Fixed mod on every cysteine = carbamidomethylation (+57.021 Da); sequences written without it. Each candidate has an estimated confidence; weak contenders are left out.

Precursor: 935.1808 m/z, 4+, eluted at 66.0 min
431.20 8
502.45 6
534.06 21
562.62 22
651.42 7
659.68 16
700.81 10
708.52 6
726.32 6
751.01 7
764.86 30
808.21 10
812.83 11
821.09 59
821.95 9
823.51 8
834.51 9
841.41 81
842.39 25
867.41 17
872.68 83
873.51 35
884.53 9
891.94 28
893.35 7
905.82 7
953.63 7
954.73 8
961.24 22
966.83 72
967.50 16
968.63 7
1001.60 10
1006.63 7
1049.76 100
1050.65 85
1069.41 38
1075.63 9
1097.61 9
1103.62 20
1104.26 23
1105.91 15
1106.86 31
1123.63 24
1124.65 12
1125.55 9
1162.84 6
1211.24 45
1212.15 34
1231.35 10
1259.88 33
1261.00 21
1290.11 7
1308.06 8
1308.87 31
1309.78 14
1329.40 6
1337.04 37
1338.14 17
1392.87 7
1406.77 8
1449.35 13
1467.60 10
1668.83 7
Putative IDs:
1) DHSHGPPLPQGPPPLLPMSCSSCQHATFGTN(+0.98)GAQR	medium, 80%
2) DHSHGPPLPQGPPPLLPMSCSSCQ(+0.98)HATFGTNGAQR	very low, 5%
The fragments leave the site open.
Neutral mass: 3736.694 Da
Peak identities (top candidate):
431.20  y4
534.06  b10^2 or b5
562.62  b11^2
659.68  b13^2
764.86  b15^2
821.09  b16^2
823.51  b8-H2O
841.41  b8
842.39  b8 iso1
872.68  y24^3
905.82  b25^3
966.83  y27^3
1049.76  y19^2 or b20-H2O^2
1105.91  y20^2
1123.63  b11
1124.65  b11 iso1
1211.24  y22^2
1259.88  y23^2
1308.06  y24^2
1337.04  y25^2
1449.35  y27^2

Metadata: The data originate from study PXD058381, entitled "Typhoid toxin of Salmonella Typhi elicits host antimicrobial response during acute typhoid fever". Taxonomy: Homo sapiens. Conditions of this sample: material: blood plasma, immunodepleted of 14 abundant proteins. The peptides result from digestion with trypsin. The measurements used LTQ Orbitrap Elite as the mass spectrometer and CID for fragmentation. Fragment m/z values are accurate only to about 0.5.